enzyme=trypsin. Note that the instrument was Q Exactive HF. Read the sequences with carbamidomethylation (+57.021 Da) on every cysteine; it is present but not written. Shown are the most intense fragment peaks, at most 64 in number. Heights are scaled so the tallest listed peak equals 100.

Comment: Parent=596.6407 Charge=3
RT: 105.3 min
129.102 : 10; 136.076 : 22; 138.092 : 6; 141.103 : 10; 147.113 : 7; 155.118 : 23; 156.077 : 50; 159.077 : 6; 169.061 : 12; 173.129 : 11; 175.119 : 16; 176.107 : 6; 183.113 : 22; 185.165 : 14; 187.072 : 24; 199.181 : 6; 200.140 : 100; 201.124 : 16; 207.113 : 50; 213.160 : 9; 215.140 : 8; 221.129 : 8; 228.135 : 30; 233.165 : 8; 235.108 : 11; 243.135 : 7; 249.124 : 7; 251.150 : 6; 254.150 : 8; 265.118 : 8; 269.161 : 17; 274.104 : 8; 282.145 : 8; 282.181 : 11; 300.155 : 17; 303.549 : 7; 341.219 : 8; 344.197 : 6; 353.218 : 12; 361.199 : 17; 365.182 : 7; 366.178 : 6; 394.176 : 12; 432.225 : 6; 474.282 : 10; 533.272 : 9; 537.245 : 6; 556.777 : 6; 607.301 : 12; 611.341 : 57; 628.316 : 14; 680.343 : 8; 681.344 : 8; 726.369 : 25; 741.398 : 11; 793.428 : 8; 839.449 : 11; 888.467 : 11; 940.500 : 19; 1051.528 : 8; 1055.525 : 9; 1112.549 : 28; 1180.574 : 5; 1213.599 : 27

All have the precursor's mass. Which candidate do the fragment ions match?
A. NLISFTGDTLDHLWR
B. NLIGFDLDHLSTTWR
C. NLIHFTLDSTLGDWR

A; NLISFTGDTLDHLWR. b and y ions that find a matching peak: 14 for A, 4 for B and 4 for C.

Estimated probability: 0.99
Fragment assignments:
y1 175.12
y2 361.20
y3 474.28
y4 611.34
y5 726.37
y6 839.45
y7 940.50
y8 1055.53
y9 1112.55
y9++ 556.78
y10 1213.60
y10++ 607.30
b2 228.14
b3 341.22
a2 200.14
internal TGD 274.10
internal LDH 366.18